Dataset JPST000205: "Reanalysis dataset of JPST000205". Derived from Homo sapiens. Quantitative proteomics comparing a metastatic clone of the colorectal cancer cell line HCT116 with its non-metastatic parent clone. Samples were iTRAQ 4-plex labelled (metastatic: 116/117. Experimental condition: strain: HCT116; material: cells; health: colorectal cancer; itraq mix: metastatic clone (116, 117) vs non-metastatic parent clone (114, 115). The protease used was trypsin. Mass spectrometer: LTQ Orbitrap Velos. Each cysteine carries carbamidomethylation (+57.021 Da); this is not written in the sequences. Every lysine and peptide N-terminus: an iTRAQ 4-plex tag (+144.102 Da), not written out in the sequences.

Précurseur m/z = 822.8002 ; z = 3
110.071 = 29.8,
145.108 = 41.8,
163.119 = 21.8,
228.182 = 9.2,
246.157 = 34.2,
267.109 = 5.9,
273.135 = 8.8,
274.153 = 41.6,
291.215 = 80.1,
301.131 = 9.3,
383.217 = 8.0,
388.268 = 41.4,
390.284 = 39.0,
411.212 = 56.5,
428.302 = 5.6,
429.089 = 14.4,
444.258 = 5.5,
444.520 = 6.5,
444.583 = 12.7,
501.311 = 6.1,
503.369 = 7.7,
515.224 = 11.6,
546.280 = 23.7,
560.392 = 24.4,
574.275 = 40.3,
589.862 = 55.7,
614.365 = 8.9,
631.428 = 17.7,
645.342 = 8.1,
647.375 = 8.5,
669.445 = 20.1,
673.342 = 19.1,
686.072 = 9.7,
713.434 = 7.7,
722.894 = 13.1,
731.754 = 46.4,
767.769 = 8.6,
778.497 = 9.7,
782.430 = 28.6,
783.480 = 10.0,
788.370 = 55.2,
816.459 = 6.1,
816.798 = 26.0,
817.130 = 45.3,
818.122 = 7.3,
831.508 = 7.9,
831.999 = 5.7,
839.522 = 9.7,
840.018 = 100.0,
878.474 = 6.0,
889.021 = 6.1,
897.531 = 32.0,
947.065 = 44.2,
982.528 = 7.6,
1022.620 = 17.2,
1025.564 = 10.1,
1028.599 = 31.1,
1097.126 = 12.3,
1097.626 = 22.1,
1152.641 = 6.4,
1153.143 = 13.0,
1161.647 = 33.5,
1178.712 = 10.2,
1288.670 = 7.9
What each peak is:
- Imm-H, 110.071
- tag ion, 145.108
- a1, 246.157
- HY-28 internal, 273.135
- b1, 274.153
- y1, 291.215
- HY internal, 301.131
- a2, 383.217
- y2, 390.284
- b2, 411.212
- y3, 503.369
- HYVD internal, 515.224
- a3, 546.280
- y4, 560.392
- b3, 574.275
- y9^2, 589.862
- y5, 631.428
- y10^2, 647.375
- b4, 673.342
- y15^3, 686.072
- b9^2, 722.894
- y16^3, 731.754
- y6, 778.497
- y11^2, 783.480
- b5, 788.370
- p-18^3, 816.798
- p-17^3, 817.130
- y12-17^2, 831.508
- y12^2, 840.018
- y13-17^2, 889.021
- y13^2, 897.531
- y14^2, 947.065
- b14^2, 982.528
- y8, 1022.620
- y15^2, 1028.599
- y16^2, 1097.126
- y16^2+i, 1097.626
- y9, 1178.712
- b8, 1288.670
Best hit: EHYVDLKDRPFFAGLVK - 99%
Modified residues: only the fixed ones
Molecular formula: C108[13C]9H180N27[15N]3O28
Share of listed intensity explained: 78%